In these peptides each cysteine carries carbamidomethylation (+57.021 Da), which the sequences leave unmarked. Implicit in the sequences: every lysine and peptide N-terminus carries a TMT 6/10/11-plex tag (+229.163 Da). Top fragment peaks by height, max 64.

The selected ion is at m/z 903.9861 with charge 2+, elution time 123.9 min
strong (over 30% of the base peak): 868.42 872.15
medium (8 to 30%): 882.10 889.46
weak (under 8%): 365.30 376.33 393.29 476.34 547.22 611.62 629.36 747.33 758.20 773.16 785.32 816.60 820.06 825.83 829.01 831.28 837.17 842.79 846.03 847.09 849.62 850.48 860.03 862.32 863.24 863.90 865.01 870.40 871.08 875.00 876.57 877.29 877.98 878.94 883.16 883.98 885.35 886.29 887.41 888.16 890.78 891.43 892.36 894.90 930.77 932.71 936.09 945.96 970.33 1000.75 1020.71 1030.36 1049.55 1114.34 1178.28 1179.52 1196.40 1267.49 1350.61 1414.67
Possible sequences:
1. YM[Oxidation]APEVLEGAVNLR, probability 90%
PTMs: oxidation on M2
Elemental formula: C77[13C]4H132N19[15N]O24S
Calculated mass: 1805.9549 Da
Matched intensity: 7%
Bond coverage: 4 of 13
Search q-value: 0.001
Protein: Bone morphogenetic protein receptor type-2 (BMPR2, Q13873)
Protein positions: 382-395
Taxon: Homo sapiens
Order not fixed by the main ion series: Y1-M2, P4-E5, V6-E8, G9-R14
Fragment annotation: y6 at 629.36, y9 at 970.33, y11 at 1196.40, y12 at 1267.49, b5 at 837.17, prec-H2O 2+ at 894.90

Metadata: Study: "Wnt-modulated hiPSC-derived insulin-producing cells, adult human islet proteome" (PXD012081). Sample species: Homo sapiens. The enzyme used for digestion was trypsin. Spectra from Orbitrap Fusion, fragmentation method CID. Fragments were measured at unit resolution, so match them within 0.5 m/z.